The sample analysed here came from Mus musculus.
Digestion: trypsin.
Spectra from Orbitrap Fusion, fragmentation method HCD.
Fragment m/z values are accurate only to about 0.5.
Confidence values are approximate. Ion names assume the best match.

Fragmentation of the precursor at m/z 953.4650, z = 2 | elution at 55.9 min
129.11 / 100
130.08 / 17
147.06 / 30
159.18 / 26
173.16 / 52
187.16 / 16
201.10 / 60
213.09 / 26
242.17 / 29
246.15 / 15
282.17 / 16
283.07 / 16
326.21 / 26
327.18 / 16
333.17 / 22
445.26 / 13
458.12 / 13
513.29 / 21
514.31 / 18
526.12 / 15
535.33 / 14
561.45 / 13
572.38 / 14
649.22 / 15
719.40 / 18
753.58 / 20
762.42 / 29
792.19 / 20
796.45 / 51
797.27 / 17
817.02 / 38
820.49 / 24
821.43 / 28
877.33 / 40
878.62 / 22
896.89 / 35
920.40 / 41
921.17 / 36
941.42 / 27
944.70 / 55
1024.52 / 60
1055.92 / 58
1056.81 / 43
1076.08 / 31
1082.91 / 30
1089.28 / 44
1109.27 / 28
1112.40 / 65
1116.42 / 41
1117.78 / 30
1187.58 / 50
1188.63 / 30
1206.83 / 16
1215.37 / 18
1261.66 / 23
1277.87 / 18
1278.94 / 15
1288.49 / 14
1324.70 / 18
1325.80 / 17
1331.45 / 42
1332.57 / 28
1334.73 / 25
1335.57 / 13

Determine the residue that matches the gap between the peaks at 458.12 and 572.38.
The interval measures 114.26 and matches asparagine (N), residue mass 114.04.

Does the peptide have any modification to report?
Nope.

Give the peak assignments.
147.06,y1
246.15,y2
333.17,y3
535.33,y5
649.22,y6
762.42,y7
877.33,y8
1024.52,y9
1187.58,y10
1334.73,y11
242.17,b2
458.12,b4
572.38,b5
719.40,b6
129.11,y1-H2O
944.70,prec-H2O(2+)
1188.63,y10 isotope
1335.57,y11 isotope

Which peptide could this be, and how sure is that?
KISENFYFDLNSDSVK
Estimated confidence: 99%
Not ruled out: n/a

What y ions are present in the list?
y1, y2, y3, y5, y6, y7, y8, y9, y10 and y11.

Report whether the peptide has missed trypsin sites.
1 skipped, after K1.

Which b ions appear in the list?
b2, b4, b5 and b6.

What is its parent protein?
Dedicator of cytokinesis protein 6 (Dock6, Q8VDR9), residues 291 to 306; the same sequence is also encoded elsewhere (other genes: 1).